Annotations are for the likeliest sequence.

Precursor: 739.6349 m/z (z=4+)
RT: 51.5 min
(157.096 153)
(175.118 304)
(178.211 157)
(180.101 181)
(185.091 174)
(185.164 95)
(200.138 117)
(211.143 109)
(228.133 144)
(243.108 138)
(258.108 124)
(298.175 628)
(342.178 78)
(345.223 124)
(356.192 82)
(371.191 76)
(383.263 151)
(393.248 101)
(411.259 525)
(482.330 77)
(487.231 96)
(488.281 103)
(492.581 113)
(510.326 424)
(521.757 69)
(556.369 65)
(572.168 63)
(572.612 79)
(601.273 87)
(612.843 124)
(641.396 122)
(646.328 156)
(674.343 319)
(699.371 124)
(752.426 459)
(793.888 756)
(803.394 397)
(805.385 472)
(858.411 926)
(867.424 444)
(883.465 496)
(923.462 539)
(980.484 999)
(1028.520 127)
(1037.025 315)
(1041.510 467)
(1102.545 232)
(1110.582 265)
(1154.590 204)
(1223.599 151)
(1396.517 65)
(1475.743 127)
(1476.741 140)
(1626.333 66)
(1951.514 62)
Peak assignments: 175.118 y1, 488.281 y4, 674.343 y6, 805.385 y7, 1041.510 y9, 1154.590 y10, 646.328 y11^2, 1475.743 y13, 492.581 y13^3, 923.462 y16^2, 980.484 y17^2, 1037.025 y18^2, 1102.545 y19^2, 1223.599 y22^2, 185.091 b2, 298.175 b3, 411.259 b4, 510.326 b5, 752.426 b8, 883.465 b9, 1110.582 b11, 793.888 y14-H2O^2, 858.411 y15-NH3^2, 1028.520 y18-NH3^2, 393.248 b4-H2O, 157.096 a2, 383.263 a4, 482.330 a5, 200.138 internal LN-CO, 211.143 internal PI, 228.133 internal LN, 243.108 internal GGQ, 258.108 internal QE, 342.178 internal VGGQ, 356.192 internal NLQ, 371.191 internal LQE, 487.231 internal QMLN, 1476.741 y13 isotope
Top hit: SPILVGGQMLNLQEPSHLHVMGEVVDR (confidence 98%)
Chemical formula: C128H211N37O39S2
Precursor mass error: -0.0 ppm
Intensity explained: 82%
Measured neutral mass: 2954.510 Da

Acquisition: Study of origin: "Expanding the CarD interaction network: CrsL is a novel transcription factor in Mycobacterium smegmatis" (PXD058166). Species of origin: Mycolicibacterium smegmatis. FLAG pull-downs were used to find interaction partners of the essential transcription factor CarD and of ApeB in Mycobacterium smegmatis. Eluates from CarD-FLAG, ApeB-FLAG and untagged wild-type strains were analysed at exponential and stationary growth phase, one run each. Sample conditions: material: cells; genotype: CarD-FLAG; treatment: anhydrotetracycline induction; dose: 1 ng/mL anhydrotetracycline; time: stationary phase (24 h); medium: Middlebrook 7H9 with 0.2% glycerol and 0.05% Tween 80; extract: anti-FLAG immunoprecipitation eluate. For digestion, trypsin was used. Data were collected with HCD fragmentation on Orbitrap Fusion Lumos.